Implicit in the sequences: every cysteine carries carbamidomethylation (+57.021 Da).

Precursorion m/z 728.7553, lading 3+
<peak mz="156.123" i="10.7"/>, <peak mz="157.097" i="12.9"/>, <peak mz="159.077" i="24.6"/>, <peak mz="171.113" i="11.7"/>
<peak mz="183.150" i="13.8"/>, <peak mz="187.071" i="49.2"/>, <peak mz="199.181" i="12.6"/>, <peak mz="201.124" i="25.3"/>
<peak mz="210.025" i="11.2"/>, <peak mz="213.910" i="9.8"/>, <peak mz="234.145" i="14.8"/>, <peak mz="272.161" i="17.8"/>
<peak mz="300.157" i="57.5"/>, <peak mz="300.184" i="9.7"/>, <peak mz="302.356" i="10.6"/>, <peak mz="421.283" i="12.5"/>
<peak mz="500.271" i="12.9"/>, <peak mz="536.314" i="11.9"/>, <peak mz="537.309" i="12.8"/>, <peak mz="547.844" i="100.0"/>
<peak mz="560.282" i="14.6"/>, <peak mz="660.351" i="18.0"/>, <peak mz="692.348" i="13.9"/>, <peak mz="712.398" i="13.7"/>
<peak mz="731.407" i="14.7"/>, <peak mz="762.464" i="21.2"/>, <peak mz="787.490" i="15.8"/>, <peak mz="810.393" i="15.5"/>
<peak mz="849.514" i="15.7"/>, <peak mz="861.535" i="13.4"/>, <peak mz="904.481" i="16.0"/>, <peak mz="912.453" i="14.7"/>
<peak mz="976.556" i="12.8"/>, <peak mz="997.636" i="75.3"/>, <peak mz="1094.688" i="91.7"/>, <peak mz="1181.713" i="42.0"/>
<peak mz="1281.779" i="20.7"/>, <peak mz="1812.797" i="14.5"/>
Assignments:
234.145 → y2
787.490 → y7
997.636 → y9
1094.688 → y10
547.844 → y10++
1181.713 → y11
187.071 → b2
300.157 → b3
500.271 → b5
904.481 → b9
159.077 → a2
272.161 → a3
171.113 → int(LG)
201.124 → int(LS)
421.283 → int(PPIL)
Rank 1: DALLSLGYAVSPPILDLLVSK
ID confidence: 90%
Modified residues: none | Formula: C102H170N22O30 | Calculated monoisotopic mass: 2183.2453 Da | Mass error: -0.6 ppm | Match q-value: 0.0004 | Neutral mass: 2183.244 Da

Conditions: Taxonomy: Nicotiana benthamiana. The sample: material: leaf; treatment: biotin labelling; extract: streptavidin enrichment of biotinylated proteins. Proteins were cut into peptides with trypsin. Spectra were acquired by HCD fragmentation; the instrument was Q Exactive.